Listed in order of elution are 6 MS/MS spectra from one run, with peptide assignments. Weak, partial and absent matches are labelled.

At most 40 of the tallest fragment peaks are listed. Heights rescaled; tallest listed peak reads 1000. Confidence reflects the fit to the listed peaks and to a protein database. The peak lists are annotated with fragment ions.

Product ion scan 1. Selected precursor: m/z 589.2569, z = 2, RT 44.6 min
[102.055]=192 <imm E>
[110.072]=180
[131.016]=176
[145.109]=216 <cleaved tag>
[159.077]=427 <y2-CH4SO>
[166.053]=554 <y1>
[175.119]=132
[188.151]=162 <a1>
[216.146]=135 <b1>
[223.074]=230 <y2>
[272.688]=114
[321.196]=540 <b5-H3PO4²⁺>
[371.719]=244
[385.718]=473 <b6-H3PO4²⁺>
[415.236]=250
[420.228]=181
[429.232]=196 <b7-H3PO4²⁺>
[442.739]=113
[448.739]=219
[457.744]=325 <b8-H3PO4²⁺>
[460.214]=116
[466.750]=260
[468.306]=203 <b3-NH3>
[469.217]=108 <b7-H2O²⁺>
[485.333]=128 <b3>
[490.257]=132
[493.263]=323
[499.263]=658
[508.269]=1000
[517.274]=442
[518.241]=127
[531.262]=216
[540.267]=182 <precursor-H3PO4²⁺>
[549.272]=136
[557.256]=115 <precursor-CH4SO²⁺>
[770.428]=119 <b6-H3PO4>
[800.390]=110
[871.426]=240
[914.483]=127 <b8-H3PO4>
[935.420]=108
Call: [iTRAQ4plex]-ALRSS[Phospho]ESGM[Oxidation] - strong, 90%; alternatively [iTRAQ4plex]-ALRS[Phospho]SESGM[Oxidation] - very weak, 10%
Error: +2.1 ppm; Explained intensity: 45%; Cleavages seen: 4 of 8; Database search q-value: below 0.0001; Order taken from the database: L2-R3, S4-S7

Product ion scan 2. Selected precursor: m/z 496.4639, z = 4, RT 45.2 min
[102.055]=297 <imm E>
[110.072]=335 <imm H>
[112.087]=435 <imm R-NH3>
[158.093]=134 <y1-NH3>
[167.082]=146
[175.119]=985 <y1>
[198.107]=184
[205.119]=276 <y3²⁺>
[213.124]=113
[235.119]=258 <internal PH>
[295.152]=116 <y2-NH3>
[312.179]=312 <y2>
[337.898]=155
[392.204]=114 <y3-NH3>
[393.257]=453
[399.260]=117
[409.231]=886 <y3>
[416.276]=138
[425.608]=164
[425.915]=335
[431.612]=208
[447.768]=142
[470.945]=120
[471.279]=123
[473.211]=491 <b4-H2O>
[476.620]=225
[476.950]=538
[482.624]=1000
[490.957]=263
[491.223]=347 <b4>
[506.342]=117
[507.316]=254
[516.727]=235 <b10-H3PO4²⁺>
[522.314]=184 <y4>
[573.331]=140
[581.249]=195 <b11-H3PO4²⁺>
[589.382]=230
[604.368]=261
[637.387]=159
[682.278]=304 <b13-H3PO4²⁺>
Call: [iTRAQ4plex]-GSSDGRGSDS[Phospho]ESDLPHR - weak, 55%; alternatively [iTRAQ4plex]-GSSDGRGS[Phospho]DSESDLPHR - very weak, 20%

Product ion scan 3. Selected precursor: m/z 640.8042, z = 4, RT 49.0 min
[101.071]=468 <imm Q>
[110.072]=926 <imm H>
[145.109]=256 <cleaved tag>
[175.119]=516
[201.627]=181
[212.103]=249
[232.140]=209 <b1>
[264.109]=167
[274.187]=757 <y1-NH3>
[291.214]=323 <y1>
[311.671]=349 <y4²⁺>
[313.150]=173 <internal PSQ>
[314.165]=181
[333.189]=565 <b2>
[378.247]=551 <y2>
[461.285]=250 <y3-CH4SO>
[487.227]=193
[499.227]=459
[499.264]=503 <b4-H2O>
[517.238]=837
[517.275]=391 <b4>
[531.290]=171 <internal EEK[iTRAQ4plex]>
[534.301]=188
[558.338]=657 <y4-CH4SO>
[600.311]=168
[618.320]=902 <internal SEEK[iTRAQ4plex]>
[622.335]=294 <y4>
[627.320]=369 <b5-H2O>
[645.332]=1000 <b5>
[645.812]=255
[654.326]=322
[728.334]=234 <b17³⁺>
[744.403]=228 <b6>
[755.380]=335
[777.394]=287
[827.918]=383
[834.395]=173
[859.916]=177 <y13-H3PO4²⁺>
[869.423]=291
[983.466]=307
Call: [iTRAQ4plex]-STPSQVTSEEK[iTRAQ4plex]DGHS[Phospho]PM[Oxidation]SK[iTRAQ4plex] - moderate, 75%; alternatively [iTRAQ4plex]-STPSQVTS[Phospho]EEK[iTRAQ4plex]DGHSPM[Oxidation]SK[iTRAQ4plex] - very weak, 10%

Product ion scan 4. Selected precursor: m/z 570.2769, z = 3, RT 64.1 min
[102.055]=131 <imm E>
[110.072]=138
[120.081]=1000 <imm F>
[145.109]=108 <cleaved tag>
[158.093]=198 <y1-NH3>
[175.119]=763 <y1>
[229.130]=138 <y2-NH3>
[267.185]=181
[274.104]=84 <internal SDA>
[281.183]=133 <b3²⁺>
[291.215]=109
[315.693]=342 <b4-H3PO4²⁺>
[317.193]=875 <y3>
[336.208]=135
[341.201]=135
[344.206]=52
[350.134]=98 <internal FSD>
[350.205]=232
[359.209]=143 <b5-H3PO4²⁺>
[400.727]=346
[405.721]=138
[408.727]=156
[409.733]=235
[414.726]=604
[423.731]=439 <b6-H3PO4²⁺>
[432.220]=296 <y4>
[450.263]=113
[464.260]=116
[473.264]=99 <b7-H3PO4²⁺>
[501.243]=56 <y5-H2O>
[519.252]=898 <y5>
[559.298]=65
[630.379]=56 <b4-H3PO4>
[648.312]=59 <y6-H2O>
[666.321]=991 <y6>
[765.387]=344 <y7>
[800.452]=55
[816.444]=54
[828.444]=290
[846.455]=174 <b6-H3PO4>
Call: [iTRAQ4plex]-K[iTRAQ4plex]GSS[Phospho]SEVFSDAAR - moderate, 75%; alternatively [iTRAQ4plex]-K[iTRAQ4plex]GSSS[Phospho]EVFSDAAR - very weak, 15%; alternatively [iTRAQ4plex]-K[iTRAQ4plex]GS[Phospho]SSEVFSDAAR - very weak, 5%

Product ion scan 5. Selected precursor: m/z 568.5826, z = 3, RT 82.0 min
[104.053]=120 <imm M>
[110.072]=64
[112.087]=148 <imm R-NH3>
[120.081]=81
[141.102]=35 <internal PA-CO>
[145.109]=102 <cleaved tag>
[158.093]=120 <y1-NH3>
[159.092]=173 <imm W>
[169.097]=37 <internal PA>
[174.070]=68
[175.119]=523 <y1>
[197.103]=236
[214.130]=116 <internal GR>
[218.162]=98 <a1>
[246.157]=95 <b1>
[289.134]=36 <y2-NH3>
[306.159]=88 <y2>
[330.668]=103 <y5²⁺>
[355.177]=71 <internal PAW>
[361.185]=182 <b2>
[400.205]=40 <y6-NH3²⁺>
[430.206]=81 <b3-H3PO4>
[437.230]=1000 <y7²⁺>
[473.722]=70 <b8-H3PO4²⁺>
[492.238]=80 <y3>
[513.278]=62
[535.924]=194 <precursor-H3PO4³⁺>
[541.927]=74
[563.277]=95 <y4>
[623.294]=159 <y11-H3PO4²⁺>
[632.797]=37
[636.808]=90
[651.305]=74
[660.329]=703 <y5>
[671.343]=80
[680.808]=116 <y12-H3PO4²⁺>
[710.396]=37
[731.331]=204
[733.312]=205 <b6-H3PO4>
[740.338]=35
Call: [iTRAQ4plex]-TDS[Phospho]TSDGRPAWMR - moderate, 65%; alternatively [iTRAQ4plex]-TDSTS[Phospho]DGRPAWMR - very weak, 20%; alternatively [iTRAQ4plex]-TDST[Phospho]SDGRPAWMR - very weak, 10%

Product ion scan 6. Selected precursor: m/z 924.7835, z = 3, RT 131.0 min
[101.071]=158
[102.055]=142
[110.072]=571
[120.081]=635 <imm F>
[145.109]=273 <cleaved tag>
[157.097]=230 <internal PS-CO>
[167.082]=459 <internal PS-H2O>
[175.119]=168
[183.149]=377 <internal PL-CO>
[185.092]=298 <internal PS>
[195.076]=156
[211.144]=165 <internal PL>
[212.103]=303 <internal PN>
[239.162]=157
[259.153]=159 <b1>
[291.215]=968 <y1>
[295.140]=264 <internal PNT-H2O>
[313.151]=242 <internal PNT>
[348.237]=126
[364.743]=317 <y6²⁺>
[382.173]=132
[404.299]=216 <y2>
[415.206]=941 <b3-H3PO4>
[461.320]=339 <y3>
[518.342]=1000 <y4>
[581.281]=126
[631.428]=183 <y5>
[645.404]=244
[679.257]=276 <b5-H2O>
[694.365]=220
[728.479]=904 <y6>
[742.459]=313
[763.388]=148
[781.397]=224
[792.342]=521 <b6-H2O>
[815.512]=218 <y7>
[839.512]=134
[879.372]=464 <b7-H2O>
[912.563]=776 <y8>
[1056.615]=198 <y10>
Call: [iTRAQ4plex]-NSS[Phospho]PSISPNTSFASDGSPSPLGGIK[iTRAQ4plex] - moderate, 75%; alternatively [iTRAQ4plex]-NS[Phospho]SPSISPNTSFASDGSPSPLGGIK[iTRAQ4plex] - very weak, 15%

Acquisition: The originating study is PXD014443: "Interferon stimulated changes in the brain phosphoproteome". The specimen is from Mus musculus. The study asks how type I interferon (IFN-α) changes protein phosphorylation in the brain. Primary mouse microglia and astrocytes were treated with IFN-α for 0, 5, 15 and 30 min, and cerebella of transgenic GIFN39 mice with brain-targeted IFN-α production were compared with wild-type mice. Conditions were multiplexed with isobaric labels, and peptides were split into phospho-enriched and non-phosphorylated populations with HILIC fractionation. Sample conditions: material: primary astrocytes; extract: singly phosphorylated peptides; fraction: 2. The proteins underwent trypsin digestion. Which instrument? Q Exactive.